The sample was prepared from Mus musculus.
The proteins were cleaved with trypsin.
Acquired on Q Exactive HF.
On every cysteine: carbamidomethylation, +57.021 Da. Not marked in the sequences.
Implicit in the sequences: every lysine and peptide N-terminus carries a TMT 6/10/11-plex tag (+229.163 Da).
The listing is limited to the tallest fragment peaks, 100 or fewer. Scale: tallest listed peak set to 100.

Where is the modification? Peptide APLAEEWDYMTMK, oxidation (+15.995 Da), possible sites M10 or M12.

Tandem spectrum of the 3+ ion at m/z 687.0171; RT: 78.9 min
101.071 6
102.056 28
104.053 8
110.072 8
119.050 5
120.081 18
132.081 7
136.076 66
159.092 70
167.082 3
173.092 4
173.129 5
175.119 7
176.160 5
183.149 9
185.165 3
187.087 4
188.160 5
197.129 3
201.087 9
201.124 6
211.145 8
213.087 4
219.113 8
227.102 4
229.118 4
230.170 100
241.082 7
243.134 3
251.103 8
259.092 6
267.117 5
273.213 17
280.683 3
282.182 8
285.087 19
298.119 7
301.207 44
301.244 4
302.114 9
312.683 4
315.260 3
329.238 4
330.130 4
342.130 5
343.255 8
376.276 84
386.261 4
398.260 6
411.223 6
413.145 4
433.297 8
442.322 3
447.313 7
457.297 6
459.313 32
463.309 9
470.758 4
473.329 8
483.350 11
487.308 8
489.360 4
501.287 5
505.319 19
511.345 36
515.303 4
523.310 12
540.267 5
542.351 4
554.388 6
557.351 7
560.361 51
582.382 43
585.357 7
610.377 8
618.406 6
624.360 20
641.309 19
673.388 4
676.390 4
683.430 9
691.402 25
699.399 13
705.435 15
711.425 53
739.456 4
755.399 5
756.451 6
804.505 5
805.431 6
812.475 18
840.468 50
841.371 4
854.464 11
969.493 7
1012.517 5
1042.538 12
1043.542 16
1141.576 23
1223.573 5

Checked against y3 2+ at 312.683, y2 at 523.310 and y3 at 624.360: M12 fits, no fit for M10. Localized to M12: APLAEEWDYMTM(ox)K.

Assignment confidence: firm, 99%
Peak assignments: 102.06 -> immonium E; 104.05 -> immonium M; 136.08 -> immonium Y; 159.09 -> immonium W; 173.09 -> int(AE-CO); 183.15 -> int(PL-CO); 201.09 -> int(AE); 211.15 -> int(PL); 230.17 -> tag ion; 241.08 -> int(EE-H2O); 259.09 -> int(EE); 273.21 -> a1; 280.68 -> y3-CH4SO 2+; 282.18 -> int(PLA); 301.21 -> b1; 302.11 -> int(WD); 312.68 -> y3 2+; 330.13 -> int(AEE); 376.28 -> y1; 398.26 -> b2; 411.22 -> int(PLAE); 459.31 -> y2-CH4SO; 483.35 -> a3; 511.35 -> b3; 523.31 -> y2; 540.27 -> int(PLAEE); 554.39 -> a4; 560.36 -> y3-CH4SO; 582.38 -> b4; 624.36 -> y3; 683.43 -> a5; 691.40 -> y4-CH4SO; 711.43 -> b5; 755.40 -> y4; 812.48 -> a6; 840.47 -> b6; 854.46 -> y5-CH4SO; 969.49 -> y6-CH4SO; 1141.58 -> b8